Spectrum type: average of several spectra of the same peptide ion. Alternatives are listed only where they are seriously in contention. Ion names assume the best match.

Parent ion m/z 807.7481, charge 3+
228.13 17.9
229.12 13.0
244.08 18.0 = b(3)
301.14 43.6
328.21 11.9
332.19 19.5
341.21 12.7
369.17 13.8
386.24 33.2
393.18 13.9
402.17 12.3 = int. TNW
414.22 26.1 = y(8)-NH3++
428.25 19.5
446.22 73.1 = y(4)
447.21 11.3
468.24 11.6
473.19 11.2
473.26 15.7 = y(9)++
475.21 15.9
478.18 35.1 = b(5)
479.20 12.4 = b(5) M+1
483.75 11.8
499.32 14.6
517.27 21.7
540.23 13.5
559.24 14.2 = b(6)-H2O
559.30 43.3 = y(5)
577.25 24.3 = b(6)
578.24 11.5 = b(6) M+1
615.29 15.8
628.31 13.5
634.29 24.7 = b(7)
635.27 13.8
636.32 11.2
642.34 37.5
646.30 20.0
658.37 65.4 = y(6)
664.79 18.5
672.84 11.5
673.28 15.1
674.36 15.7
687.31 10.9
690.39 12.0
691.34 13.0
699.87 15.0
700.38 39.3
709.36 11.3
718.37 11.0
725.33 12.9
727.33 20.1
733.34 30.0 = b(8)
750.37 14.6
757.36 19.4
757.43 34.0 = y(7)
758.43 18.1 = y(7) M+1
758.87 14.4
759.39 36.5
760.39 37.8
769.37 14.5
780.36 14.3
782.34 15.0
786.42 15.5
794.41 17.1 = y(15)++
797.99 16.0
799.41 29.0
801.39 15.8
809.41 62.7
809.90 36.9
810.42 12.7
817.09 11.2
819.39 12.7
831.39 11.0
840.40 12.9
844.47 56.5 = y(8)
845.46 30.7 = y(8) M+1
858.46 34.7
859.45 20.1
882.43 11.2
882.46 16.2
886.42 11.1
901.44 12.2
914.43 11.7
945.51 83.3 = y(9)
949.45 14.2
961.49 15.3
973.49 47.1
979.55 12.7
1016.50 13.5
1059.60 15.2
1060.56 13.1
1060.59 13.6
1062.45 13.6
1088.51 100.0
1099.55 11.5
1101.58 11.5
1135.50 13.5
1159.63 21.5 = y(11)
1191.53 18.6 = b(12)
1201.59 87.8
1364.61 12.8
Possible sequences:
#1 AGDFSVGVTNWGATITSVVLPDSK [near certain, 99%]
Modified residues: none
Theoretical neutral mass: 2420.2224 Da
Matched intensity: 31%
Backbone bonds with an ion: 14 of 23

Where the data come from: The material is from Zea mays. These are CID spectra.